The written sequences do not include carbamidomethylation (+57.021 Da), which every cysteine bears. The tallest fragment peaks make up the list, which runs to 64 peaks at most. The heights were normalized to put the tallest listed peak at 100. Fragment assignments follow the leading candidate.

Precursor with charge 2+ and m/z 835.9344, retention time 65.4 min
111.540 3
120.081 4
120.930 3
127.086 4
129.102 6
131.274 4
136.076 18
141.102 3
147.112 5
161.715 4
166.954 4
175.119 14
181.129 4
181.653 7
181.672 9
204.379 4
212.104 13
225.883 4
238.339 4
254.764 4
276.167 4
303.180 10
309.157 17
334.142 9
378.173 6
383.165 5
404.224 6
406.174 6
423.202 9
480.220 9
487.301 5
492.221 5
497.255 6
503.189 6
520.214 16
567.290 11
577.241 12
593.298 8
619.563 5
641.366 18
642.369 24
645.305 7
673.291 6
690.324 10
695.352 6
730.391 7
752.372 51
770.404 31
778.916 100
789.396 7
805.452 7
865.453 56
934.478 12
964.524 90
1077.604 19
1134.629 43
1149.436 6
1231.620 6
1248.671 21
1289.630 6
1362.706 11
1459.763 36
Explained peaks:
175.119,y1
276.167,y2
404.224,y3
567.290,y4
695.352,y5
752.372,y6
865.453,y7
964.524,y8
1077.604,y9
1134.629,y10
1248.671,y11
1362.706,y12
1459.763,y13
730.391,y13++
778.916,y14++
212.104,b3
309.157,b4
423.202,b5
770.404,y14-NH3++
406.174,b5-NH3
520.214,b6-NH3
577.241,b7-NH3
690.324,b8-NH3
789.396,b9-NH3
383.165,internal PNNG
480.220,internal PPNNG
136.076,imm Y
Proposed sequence: GGPPNNGIVLGQYQTR
Reliability: 0.99
Chemical formula: C72H115N23O23 | Calculated monoisotopic mass: 1669.8536 Da | Precursor mass error: +0.4 ppm | Share of listed intensity explained: 73% | Cleavages seen: 14 of 15 | Source protein: Penicillin-binding protein 1A (ponA1, P71707) | Taxon: Mycobacterium tuberculosis | Measured neutral mass: 1669.854 Da | Order not shown by the fragments: none

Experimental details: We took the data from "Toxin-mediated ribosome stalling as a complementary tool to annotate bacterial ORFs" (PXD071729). Sample source (organism): Mycobacterium tuberculosis H37Rv. Protein digestion was performed with trypsin. Acquisition was done on Orbitrap Eclipse.